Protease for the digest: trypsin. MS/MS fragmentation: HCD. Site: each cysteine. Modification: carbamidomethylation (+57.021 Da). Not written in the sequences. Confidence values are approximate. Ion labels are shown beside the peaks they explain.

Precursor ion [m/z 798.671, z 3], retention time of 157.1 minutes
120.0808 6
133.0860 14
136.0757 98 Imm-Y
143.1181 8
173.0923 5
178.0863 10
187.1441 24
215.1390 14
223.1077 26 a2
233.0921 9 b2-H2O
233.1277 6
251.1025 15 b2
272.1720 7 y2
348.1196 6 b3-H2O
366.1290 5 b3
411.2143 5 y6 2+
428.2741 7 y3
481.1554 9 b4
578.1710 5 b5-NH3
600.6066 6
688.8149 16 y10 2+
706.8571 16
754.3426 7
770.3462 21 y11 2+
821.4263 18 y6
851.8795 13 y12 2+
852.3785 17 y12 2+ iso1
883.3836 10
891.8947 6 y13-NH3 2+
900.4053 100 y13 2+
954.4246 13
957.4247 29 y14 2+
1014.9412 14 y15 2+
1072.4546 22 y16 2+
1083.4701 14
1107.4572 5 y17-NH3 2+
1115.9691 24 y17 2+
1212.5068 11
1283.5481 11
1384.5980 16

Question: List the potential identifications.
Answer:
- YSDDNPYYNYYDTYERPR (0.99)

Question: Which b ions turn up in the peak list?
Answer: b2, b3 and b4.

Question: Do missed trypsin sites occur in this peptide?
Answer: It has none.

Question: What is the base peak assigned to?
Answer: The m/z 900.4053 peak is y13 2+, meaning the last 13 residues (PYYNYYDTYERPR), charge 2+.